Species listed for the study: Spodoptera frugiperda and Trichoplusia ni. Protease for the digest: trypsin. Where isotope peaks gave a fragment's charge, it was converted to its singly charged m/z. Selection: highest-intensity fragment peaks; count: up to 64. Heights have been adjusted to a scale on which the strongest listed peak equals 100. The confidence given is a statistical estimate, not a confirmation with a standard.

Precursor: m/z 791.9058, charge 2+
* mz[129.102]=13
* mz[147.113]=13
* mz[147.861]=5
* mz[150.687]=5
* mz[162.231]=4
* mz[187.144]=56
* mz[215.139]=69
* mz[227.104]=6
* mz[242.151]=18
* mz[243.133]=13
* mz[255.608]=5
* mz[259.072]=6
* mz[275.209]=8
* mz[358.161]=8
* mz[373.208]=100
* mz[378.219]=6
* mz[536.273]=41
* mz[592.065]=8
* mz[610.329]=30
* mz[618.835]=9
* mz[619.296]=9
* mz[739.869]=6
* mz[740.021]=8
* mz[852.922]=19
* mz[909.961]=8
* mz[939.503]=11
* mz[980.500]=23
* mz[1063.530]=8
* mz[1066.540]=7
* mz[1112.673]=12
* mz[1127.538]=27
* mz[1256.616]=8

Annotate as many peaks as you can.
147.113 y1 +K
373.208 y3 +PE
536.273 y4 +Y
980.500 y8
1127.538 y9 +M(+15.99)
215.139 b2 +TL
129.102 y1-H2O
1063.530 y9-CH4SO
619.296 y10-H2O^2
187.144 a2
227.104 int(PE)
242.151 int(LQ)
243.133 int(EL)

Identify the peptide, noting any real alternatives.
TLLQM(+15.99)TTELYPEK
Confidence: confident, 99%

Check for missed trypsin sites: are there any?
No.